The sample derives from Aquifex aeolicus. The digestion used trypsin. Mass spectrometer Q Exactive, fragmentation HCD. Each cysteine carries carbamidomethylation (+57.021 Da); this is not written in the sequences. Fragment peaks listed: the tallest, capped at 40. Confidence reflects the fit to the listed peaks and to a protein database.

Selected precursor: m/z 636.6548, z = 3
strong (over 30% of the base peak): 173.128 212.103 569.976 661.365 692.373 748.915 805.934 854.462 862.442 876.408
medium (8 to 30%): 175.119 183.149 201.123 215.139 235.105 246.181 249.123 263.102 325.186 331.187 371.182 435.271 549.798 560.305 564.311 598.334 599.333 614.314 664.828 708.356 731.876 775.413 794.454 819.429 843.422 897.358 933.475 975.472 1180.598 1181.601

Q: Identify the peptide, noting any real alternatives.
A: NKELEFDVASNPEFLR
Posterior probability: 0.99

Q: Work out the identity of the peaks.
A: 175.119 y1; 435.271 y3; 564.311 y4; 661.365 y5; 331.187 y5++; 775.413 y6; 862.442 y7; 933.475 y8; 614.314 b5; 876.408 b7; 975.472 b8